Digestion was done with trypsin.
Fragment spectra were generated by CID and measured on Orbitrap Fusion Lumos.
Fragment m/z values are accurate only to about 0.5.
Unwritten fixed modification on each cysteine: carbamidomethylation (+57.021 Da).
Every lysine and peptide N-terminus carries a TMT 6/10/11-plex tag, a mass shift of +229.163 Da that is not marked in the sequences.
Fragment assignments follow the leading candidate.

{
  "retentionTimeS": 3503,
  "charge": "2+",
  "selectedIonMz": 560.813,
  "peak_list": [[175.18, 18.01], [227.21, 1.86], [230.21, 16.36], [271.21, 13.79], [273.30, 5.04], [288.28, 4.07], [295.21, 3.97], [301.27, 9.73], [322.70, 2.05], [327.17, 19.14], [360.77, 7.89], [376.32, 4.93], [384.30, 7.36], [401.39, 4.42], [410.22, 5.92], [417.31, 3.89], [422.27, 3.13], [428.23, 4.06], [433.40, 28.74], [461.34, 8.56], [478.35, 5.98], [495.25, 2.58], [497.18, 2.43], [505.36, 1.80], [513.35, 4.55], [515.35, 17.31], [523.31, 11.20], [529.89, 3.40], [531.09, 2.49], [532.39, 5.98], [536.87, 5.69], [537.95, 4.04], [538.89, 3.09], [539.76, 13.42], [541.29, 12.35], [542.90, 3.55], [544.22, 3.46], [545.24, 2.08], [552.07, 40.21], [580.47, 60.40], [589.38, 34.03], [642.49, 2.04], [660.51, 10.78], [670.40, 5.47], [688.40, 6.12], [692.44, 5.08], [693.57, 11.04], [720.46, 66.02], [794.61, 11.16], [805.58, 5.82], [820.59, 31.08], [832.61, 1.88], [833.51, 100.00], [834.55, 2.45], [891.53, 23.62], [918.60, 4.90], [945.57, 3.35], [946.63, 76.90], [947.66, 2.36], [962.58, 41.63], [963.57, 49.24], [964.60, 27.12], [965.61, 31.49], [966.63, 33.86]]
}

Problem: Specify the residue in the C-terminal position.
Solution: Arginine, written R.

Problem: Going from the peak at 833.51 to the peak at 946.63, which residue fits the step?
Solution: Here the gap is 113.12, a match for leucine or isoleucine (L/I) with its residue mass of 113.08.

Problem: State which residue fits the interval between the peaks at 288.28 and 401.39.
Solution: A difference of 113.11 is observed; it matches leucine or isoleucine (L/I), residue mass 113.08.

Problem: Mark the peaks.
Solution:
mz,ion
175.18,y1 +R
288.28,y2 +L
401.39,y3 +L
532.39,y4 +M
660.51,y5 +Q
820.59,y6 +C
301.27,b1 +A
461.34,b2 +C
589.38,b3 +Q
720.46,b4 +M
833.51,b5 +L
946.63,b6 +L
271.21,y2-NH3
384.30,y3-NH3
515.35,y4-NH3
642.49,y5-H2O
273.30,a1
433.40,a2
692.44,a4
805.58,a5
918.60,a6
552.07,precursor-H2O^2+
834.55,b5 iso1
947.66,b6 iso1

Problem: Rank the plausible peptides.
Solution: ACQMLLR
Estimated probability: 99%
Close rivals: none in contention

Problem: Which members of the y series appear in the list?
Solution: y1, y2, y3, y4, y5 and y6.

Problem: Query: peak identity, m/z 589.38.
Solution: The signal at m/z 589.38 corresponds to b3, namely the first 3 residues (ACQ), charge 1+.

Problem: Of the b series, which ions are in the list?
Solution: b1, b2, b3, b4, b5 and b6.

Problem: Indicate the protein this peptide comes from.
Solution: Proto-oncogene vav (VAV1, P15498), residues 531 to 537.